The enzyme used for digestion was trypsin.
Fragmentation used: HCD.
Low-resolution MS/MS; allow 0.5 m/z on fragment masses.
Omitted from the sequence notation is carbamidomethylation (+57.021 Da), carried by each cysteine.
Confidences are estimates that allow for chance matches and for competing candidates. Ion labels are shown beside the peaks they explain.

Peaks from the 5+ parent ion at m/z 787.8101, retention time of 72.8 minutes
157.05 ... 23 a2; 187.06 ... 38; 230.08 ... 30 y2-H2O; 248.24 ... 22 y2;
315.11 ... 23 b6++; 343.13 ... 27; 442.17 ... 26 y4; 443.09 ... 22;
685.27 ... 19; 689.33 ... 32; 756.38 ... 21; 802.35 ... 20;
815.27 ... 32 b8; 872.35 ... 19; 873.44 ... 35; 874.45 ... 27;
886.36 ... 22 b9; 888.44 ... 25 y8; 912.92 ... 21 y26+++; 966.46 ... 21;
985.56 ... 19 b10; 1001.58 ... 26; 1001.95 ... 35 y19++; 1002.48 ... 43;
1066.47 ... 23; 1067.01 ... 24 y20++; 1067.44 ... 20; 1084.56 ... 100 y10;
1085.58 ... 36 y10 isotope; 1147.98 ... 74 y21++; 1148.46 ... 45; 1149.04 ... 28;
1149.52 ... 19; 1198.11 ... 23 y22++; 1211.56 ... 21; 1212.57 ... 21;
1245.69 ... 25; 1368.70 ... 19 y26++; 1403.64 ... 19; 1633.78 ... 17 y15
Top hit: AISNNEADAVTLDGGLVYEAGLKPNN[Ammonia-loss]LKPVVAEFHGTK (prob. 0.20); or AISNNEADAVTLDGGLVYEAGLKPN[Ammonia-loss]NLKPVVAEFHGTK (prob. 0.20)
Measured neutral mass: 3934.014 Da